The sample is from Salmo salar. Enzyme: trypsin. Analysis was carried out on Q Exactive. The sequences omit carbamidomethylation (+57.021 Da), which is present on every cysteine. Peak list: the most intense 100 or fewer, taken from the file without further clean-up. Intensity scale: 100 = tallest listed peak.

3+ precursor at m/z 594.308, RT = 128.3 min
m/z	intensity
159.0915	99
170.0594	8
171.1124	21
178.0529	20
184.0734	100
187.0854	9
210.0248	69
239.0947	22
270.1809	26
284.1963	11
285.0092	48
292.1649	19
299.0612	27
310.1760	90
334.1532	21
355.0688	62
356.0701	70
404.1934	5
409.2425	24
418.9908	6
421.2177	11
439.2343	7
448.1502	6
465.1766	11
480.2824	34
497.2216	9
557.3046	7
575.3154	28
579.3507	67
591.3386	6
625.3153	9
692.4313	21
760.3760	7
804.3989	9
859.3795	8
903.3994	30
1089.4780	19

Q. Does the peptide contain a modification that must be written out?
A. No modifications to list.

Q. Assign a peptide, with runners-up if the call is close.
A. KYFWYDWIVAVYK
Confidence: confident, 99%

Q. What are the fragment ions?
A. {"310.18": "y2", "409.24": "y3", "480.28": "y4", "579.35": "y5", "692.43": "y6", "292.16": "b2", "439.23": "b3", "625.32": "b4", "903.40": "b6", "1089.48": "b7", "421.22": "b3-18", "171.11": "int(VA)", "270.18": "int(VAV)", "284.20": "int(IVA)", "334.15": "int(FW)", "465.18": "int(WYD)", "497.22": "int(YFW)", "159.09": "imm(W)"}